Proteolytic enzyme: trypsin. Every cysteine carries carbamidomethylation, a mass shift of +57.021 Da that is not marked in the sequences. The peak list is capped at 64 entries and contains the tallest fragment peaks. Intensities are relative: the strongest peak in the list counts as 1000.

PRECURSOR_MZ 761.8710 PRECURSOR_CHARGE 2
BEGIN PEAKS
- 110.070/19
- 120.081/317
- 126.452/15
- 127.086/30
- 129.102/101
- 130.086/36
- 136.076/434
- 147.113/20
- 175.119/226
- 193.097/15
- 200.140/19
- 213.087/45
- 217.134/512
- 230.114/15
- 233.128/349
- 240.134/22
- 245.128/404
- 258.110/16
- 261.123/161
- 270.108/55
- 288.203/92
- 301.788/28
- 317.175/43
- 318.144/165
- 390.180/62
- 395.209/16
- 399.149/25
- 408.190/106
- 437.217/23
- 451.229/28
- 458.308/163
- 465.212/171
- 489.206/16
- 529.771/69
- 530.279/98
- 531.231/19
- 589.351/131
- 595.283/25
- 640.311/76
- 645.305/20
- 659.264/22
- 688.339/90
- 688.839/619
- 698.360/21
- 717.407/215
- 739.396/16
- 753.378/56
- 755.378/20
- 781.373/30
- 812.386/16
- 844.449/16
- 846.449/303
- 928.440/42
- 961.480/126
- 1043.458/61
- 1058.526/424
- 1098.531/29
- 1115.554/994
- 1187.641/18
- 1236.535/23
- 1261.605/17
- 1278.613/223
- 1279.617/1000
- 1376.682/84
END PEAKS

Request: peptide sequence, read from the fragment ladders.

The neutral mass of the precursor (m/z 761.8710, 2+) is 1521.727 Da.

We read the y series from the C-terminus, starting from water plus a proton (19.018):
y1 175.119: +156.101 = R
y2 288.203: +113.084 = L/I
y4 458.308: +170.105 = a mass that would fit A + V, or G + L/I
y5 589.351: +131.043 = M
y6 717.407: +128.056 = Q
y7 846.449: +129.042 = E
y8 961.480: +115.031 = D
y9 1058.526: +97.046 = P
y10 1115.554: +57.028 = G
y11 1278.613: +163.059 = Y
From the final y ion to the full peptide (MH+): 244.12 = a mass that would fit F + P, or L/I + M

b ladder as read from the N-terminus, with a proton (1.007) as the base:
b2 245.128: +244.121 = a mass that would fit F + P, or L/I + M
b3 408.190: +163.062 = Y
b4 465.212: +57.022 = G

These steps get as far as <244.121>YGPDEQM<170.105>LR, leaving the gaps open. L = Leu or Ile.

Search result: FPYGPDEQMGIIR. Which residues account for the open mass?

FP accounts for the 244.121 gap (calc. 244.121).
GI accounts for the 170.105 gap (calc. 170.106).
The whole peptide comes to 1521.729 Da, against 1521.727 measured.

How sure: 0.99
Fragment matches:
y10 1115.55
a2 217.13
Imm-Y 136.08
y9 1058.53
b2 245.13
int(PY-CO) 233.13
Imm-F 120.08
y7 846.45
y1 175.12
y11 1278.61
y6 717.41
b4 465.21
int(PYG) 318.14
y4 458.31
int(PY) 261.12
y5 589.35
y8 961.48
b3 408.19
y2 288.20
y12++ 688.34
y9++ 529.77
b3-H2O 390.18
int(GPD) 270.11
int(PD) 213.09
y10-NH3 1098.53
int(GPDE) 399.15
a4 437.22
int(PYGPDE) 659.26
int(EQ) 258.11
int(EQ-CO) 230.11